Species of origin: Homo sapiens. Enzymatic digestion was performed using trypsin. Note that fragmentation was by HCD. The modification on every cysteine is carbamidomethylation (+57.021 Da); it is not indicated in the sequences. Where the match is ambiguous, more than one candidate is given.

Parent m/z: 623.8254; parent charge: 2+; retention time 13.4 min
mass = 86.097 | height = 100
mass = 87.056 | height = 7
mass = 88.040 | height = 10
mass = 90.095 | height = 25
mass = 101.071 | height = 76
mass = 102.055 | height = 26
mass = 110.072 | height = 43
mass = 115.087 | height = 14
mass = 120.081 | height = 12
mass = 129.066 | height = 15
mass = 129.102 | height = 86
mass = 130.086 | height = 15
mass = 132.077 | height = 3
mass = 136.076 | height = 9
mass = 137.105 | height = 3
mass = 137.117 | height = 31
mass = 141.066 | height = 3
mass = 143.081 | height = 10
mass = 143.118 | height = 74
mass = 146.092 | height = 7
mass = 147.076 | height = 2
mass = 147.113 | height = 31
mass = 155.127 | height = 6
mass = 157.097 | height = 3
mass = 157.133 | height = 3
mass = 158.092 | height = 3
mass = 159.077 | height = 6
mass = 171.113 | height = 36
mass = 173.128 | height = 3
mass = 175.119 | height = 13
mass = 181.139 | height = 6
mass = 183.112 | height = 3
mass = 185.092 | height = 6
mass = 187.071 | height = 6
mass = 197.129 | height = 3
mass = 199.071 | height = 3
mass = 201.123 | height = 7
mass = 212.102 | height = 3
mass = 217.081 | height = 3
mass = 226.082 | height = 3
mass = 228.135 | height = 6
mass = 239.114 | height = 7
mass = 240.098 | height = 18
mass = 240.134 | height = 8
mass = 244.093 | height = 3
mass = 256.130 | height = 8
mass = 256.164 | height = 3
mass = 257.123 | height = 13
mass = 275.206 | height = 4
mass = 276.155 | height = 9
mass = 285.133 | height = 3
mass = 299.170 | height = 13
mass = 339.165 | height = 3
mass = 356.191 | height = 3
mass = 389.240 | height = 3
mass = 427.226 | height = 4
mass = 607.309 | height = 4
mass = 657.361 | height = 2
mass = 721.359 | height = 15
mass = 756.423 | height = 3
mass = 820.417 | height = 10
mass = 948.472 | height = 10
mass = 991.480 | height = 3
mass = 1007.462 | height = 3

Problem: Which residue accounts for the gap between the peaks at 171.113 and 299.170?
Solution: The match is glutamine (Q): gap 128.057, residue mass 128.059.

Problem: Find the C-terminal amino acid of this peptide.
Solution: K = lysine.

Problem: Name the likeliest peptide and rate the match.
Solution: AVQQVNAM[+15.9949]IEK 99%

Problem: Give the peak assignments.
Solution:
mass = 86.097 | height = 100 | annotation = Imm-L/I
mass = 87.056 | height = 7 | annotation = Imm-N
mass = 88.040 | height = 10 | annotation = ?
mass = 90.095 | height = 25 | annotation = ?
mass = 101.071 | height = 76 | annotation = Imm-Q
mass = 102.055 | height = 26 | annotation = Imm-E
mass = 110.072 | height = 43 | annotation = ?
mass = 115.087 | height = 14 | annotation = ?
mass = 120.081 | height = 12 | annotation = ?
mass = 129.066 | height = 15 | annotation = ?
mass = 129.102 | height = 86 | annotation = y1-18
mass = 130.086 | height = 15 | annotation = y1-17
mass = 132.077 | height = 3 | annotation = ?
mass = 136.076 | height = 9 | annotation = ?
mass = 137.105 | height = 3 | annotation = ?
mass = 137.117 | height = 31 | annotation = ?
mass = 141.066 | height = 3 | annotation = ?
mass = 143.081 | height = 10 | annotation = ?
mass = 143.118 | height = 74 | annotation = a2
mass = 146.092 | height = 7 | annotation = ?
mass = 147.076 | height = 2 | annotation = ?
mass = 147.113 | height = 31 | annotation = y1
mass = 155.127 | height = 6 | annotation = ?
mass = 157.097 | height = 3 | annotation = ?
mass = 157.133 | height = 3 | annotation = ?
mass = 158.092 | height = 3 | annotation = ?
mass = 159.077 | height = 6 | annotation = ?
mass = 171.113 | height = 36 | annotation = b2
mass = 173.128 | height = 3 | annotation = ?
mass = 175.119 | height = 13 | annotation = ?
mass = 181.139 | height = 6 | annotation = ?
mass = 183.112 | height = 3 | annotation = ?
mass = 185.092 | height = 6 | annotation = ?
mass = 187.071 | height = 6 | annotation = ?
mass = 197.129 | height = 3 | annotation = ?
mass = 199.071 | height = 3 | annotation = ?
mass = 201.123 | height = 7 | annotation = ?
mass = 212.102 | height = 3 | annotation = ?
mass = 217.081 | height = 3 | annotation = ?
mass = 226.082 | height = 3 | annotation = ?
mass = 228.135 | height = 6 | annotation = ?
mass = 239.114 | height = 7 | annotation = ?
mass = 240.098 | height = 18 | annotation = ?
mass = 240.134 | height = 8 | annotation = ?
mass = 244.093 | height = 3 | annotation = ?
mass = 256.130 | height = 8 | annotation = ?
mass = 256.164 | height = 3 | annotation = ?
mass = 257.123 | height = 13 | annotation = ?
mass = 275.206 | height = 4 | annotation = ?
mass = 276.155 | height = 9 | annotation = y2
mass = 285.133 | height = 3 | annotation = ?
mass = 299.170 | height = 13 | annotation = b3
mass = 339.165 | height = 3 | annotation = ?
mass = 356.191 | height = 3 | annotation = internal-VQQ
mass = 389.240 | height = 3 | annotation = y3
mass = 427.226 | height = 4 | annotation = b4
mass = 607.309 | height = 4 | annotation = y5
mass = 657.361 | height = 2 | annotation = ?
mass = 721.359 | height = 15 | annotation = y6
mass = 756.423 | height = 3 | annotation = y7-64
mass = 820.417 | height = 10 | annotation = y7
mass = 948.472 | height = 10 | annotation = y8
mass = 991.480 | height = 3 | annotation = ?
mass = 1007.462 | height = 3 | annotation = ?

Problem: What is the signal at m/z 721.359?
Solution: m/z 721.359 is y6: the last 6 residues (NAMIEK), charge 1+.

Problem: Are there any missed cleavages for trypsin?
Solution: The peptide contains none.

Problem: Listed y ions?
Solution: y1, y2, y3, y5, y6, y7 and y8.

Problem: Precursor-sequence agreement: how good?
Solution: The mass error is -2.0 ppm, as the calculated m/z is 623.8266.